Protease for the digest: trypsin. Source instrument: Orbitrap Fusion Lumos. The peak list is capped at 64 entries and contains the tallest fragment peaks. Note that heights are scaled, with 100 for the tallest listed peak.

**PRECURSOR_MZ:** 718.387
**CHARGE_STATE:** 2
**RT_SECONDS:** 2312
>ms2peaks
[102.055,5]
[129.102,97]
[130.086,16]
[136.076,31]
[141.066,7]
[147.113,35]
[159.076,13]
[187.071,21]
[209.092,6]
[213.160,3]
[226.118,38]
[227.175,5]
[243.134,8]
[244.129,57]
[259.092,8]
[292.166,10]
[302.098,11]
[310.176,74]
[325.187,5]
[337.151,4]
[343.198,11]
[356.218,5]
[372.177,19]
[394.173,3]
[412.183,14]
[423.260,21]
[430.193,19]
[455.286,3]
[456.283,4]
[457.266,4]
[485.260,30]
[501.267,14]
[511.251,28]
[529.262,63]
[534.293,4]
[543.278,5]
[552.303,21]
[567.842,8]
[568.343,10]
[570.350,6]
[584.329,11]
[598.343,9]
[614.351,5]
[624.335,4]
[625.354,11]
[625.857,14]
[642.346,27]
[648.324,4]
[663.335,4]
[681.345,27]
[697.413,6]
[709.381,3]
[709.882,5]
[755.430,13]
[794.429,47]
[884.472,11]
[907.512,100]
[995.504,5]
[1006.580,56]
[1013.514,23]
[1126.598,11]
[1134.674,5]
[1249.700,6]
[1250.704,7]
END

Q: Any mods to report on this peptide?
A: Modifications to report: none.

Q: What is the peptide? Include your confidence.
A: GEDKVLLEEIYK
Match probability: 0.99
Other candidates: -

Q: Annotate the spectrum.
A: 907.512 y7 | 129.102 y1-H2O | 310.176 y2 | 529.262 b5 | 244.129 DK internal | 1006.580 y8 | 794.429 y6 | 147.113 y1 | 136.076 immonium Y | 485.260 LLEE internal | 511.251 b5-H2O | 681.345 y5 | 642.346 b6 | 1013.514 b9 | 187.071 b2 | 423.260 y3 | 552.303 y4 | 372.177 LEE internal | 430.193 b4 | 130.086 y1-NH3 | 625.857 y10(2+) 13C | 412.183 b4-H2O | 501.267 a5 | 159.076 a2 | 755.430 b7 | 625.354 y10(2+) | 343.198 DKV internal | 884.472 b8 | 1126.598 b10 | 302.098 b3 | 568.343 y9(2+) 13C | 292.166 y2-H2O | 567.842 y9(2+) | 259.092 EE internal | 243.134 LE internal | 1250.704 y10 13C | 1249.700 y10 | 227.175 LL internal | 709.882 precursor-H2O(2+) 13C | 614.351 a6 | 356.218 LLE internal | 1134.674 y9 | 102.055 immonium E | 995.504 b9-H2O | 456.283 DKVL internal | 624.335 b6-H2O | 534.293 y4-H2O | 663.335 y5-H2O | 213.160 VL internal | 709.381 precursor-H2O(2+) | 455.286 VLLE internal

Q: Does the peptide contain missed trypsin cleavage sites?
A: 1 altogether: after K4.

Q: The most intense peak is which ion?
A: m/z 907.512 is assigned as y7, that is, the last 7 residues (LLEEIYK), charge 1+.